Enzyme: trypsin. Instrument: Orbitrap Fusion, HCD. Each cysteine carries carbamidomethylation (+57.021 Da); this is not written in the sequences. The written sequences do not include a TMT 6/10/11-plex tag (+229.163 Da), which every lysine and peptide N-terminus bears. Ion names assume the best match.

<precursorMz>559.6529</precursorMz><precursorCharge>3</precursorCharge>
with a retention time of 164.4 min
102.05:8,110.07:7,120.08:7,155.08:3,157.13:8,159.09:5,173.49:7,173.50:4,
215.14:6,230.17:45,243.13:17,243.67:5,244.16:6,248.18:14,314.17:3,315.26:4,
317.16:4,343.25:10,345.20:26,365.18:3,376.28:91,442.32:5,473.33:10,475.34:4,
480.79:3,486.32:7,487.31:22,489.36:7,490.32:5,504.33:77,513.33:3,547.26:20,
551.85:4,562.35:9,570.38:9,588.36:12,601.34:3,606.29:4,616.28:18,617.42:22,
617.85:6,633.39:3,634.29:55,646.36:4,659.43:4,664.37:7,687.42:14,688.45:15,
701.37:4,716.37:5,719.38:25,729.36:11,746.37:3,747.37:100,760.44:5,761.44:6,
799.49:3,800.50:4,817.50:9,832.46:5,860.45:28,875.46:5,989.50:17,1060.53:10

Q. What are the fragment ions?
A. [(376.28, "y1"), (504.33, "y2"), (617.42, "y3"), (688.45, "y4"), (817.50, "y5"), (345.20, "b1"), (547.26, "b3"), (634.29, "b4"), (747.37, "b5"), (860.45, "b6"), (989.50, "b7"), (1060.53, "b8"), (486.32, "y2-H2O"), (487.31, "y2-NH3"), (244.16, "y2-NH3++"), (799.49, "y5-H2O"), (513.33, "y7-H2O++"), (616.28, "b4-H2O"), (729.36, "b5-H2O"), (606.29, "a4"), (719.38, "a5"), (832.46, "a6"), (215.14, "internal-LE-CO"), (243.13, "internal-LE"), (314.17, "internal-LEA"), (102.05, "imm E"), (230.17, "whole tag")]

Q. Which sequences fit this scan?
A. N(deam)SDSILEAIQK, 0.99

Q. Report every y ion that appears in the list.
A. y1, y2, y3, y4 and y5.

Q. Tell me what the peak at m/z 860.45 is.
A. Assignment for m/z 860.45: b6, i.e. the first 6 residues (NSDSIL), charge 1+.

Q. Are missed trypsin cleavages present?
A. Missed cleavages: none.